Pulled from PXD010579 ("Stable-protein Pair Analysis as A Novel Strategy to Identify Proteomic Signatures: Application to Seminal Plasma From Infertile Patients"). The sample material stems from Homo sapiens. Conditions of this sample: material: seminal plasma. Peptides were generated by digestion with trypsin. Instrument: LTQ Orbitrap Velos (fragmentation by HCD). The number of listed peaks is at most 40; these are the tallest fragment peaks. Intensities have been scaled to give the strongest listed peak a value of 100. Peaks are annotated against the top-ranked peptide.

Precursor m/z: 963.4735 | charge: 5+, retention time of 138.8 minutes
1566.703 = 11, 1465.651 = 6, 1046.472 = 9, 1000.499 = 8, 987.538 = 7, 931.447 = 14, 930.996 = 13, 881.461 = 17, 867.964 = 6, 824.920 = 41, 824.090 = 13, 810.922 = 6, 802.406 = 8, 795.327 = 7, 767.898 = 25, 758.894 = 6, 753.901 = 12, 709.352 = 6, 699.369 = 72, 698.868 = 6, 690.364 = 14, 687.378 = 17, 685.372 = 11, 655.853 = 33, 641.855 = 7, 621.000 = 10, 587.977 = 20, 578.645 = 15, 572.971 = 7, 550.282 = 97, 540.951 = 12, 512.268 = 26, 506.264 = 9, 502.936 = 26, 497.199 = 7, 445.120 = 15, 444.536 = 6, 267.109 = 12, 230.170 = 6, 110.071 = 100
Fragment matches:
y6+: 687.38
y7+ +D: 802.41
y8+ +E: 931.45
b7++: 655.85
b8++ +S: 699.37
b9++ +H: 767.90
b9+++: 512.27
b10++ +N: 824.92
b10+++: 550.28
b11++ +I: 881.46
b11+++: 587.98
b12++ +V: 931.00
b12+++: 621.00
b13++ +I: 987.54
b17+++: 824.09
b8-H2O++: 690.36
b9-H2O++: 758.89
int. EH: 267.11
int. TEHE: 497.20
immonium H: 110.07
tag ion: 230.17
Top hit: [+229.1629]-YK[+229.1629]QESSESHNIVITEHEVAQDDHLTQQYNEDRNPIST 0.90
Modifications: a TMT 6/10/11-plex tag on the N-terminus and a TMT 6/10/11-plex tag on K2 | Chemical formula: C199[13C]8H320N56[15N]2O74 | Theoretical neutral mass: 4812.3269 Da | Intensity explained: 75% | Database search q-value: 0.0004 | Protein: Semenogelin-2 (SEMG2, Q02383) | Residues: 546-582 | Organism: Homo sapiens | Measured neutral mass: 4812.331 Da | Residues whose order the peaks leave open: Y1-E7, T14-E17, V18-N29, R32-T37